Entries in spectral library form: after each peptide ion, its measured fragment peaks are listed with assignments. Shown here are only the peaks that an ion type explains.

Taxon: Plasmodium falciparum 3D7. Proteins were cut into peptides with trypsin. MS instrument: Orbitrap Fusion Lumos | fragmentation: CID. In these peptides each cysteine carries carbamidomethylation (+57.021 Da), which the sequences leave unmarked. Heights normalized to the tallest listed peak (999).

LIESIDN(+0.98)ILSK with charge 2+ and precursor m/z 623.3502
1132.619 (19) [y10]
1019.526 (999) [y9]
1012.552 (40) [b9]
1001.516 (146) [y9-H2O]
994.546 (18) [b9-H2O]
899.476 (24) [b8]
890.483 (424) [y8]
881.457 (18) [b8-H2O]
803.450 (134) [y7]
786.386 (22) [b7]
768.368 (25) [b7-H2O]
690.367 (495) [y6]
671.363 (29) [b6]
575.341 (72) [y5]
566.810 (59) [y10++]
557.803 (33) [y10-H2O++]
556.332 (44) [b5]
538.323 (110) [b5-H2O]
528.340 (28) [a5]
510.271 (52) [y9++]
501.260 (27) [y9-H2O++]
460.313 (42) [y4]
443.249 (46) [b4]
425.239 (50) [b4-H2O]
402.230 (17) [y7++]
356.218 (64) [b3]
347.230 (64) [y3]
234.145 (53) [y2]
227.175 (146) [b2]
199.181 (185) [a2]
Match probability: 99%

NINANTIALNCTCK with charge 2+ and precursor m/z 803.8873
1379.644 (162) [y12]
1265.590 (102) [y11]
1247.577 (47) [y11-H2O]
1194.557 (199) [y10]
1176.550 (71) [y10-H2O]
1080.514 (146) [y9]
979.469 (346) [y8]
925.511 (148) [b9]
908.485 (103) [b9-NH3]
907.501 (57) [b9-H2O]
866.385 (999) [y7]
741.388 (119) [b7]
724.359 (184) [b7-NH3]
723.375 (123) [b7-H2O]
690.318 (153) [y12++]
682.264 (670) [y5]
681.807 (106) [y12-NH3++]
681.322 (203) [y12-H2O++]
628.307 (76) [b6]
611.275 (38) [b6-NH3]
568.222 (179) [y4]
413.212 (90) [b4]
408.190 (61) [y3]
307.142 (35) [y2]
Match probability: 99%